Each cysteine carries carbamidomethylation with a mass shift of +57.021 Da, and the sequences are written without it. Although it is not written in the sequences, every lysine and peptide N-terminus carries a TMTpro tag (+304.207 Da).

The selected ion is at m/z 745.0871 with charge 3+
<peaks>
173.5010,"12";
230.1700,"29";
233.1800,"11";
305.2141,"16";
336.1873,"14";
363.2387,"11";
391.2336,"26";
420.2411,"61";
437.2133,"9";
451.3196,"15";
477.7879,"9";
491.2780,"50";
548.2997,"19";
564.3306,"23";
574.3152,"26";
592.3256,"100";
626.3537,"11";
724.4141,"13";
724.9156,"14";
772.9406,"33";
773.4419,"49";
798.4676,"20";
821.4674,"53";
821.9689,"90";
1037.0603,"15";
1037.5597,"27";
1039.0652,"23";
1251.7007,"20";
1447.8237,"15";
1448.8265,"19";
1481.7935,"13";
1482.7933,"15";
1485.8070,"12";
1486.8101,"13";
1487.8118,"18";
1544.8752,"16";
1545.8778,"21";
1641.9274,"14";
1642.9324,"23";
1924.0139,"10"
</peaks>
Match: DATPPPVPAERPSYK - 99%
PTMs: only the fixed ones
Molecular formula: C89[13C]14H163N21[15N]4O29
Calculated mass: 2232.2400 Da
Explained intensity: 75%
Backbone bonds with an ion: 9 of 14
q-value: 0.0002
From protein: Dmx-like 2 (Dmxl2, F1M3W5)
Position in protein: 2430-2444
Species: Rattus norvegicus
Observed mass: 2232.239 Da
Residues the ladder does not order: P6-V7, P8-E10, P12-Y14
Fragment matches:
<peaks>
173.5010,"12" = unknown;
230.1700,"29" = unknown;
233.1800,"11" = unknown;
305.2141,"16" = whole tag;
336.1873,"14" = unknown;
363.2387,"11" = unknown;
391.2336,"26" = PPPV internal;
420.2411,"61" = b1;
437.2133,"9" = unknown;
451.3196,"15" = y1;
477.7879,"9" = y5²⁺;
491.2780,"50" = b2;
548.2997,"19" = unknown;
564.3306,"23" = a3;
574.3152,"26" = b3-H2O;
592.3256,"100" = b3;
626.3537,"11" = y8²⁺;
724.4141,"13" = y10²⁺;
724.9156,"14" = y10²⁺ M+1;
772.9406,"33" = y11²⁺;
773.4419,"49" = y11²⁺ M+1;
798.4676,"20" = y4;
821.4674,"53" = y12²⁺;
821.9689,"90" = y12²⁺ M+1;
1037.0603,"15" = unknown;
1037.5597,"27" = unknown;
1039.0652,"23" = unknown;
1251.7007,"20" = y8;
1447.8237,"15" = y10;
1448.8265,"19" = y10 M+1;
1481.7935,"13" = unknown;
1482.7933,"15" = unknown;
1485.8070,"12" = unknown;
1486.8101,"13" = unknown;
1487.8118,"18" = unknown;
1544.8752,"16" = y11;
1545.8778,"21" = y11 M+1;
1641.9274,"14" = y12;
1642.9324,"23" = y12 M+1;
1924.0139,"10" = unknown
</peaks>

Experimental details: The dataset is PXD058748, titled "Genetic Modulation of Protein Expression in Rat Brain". The specimen is from Rattus norvegicus. Sample details: material: whole brain. Proteolysis: trypsin. Instrument: Orbitrap Fusion, HCD.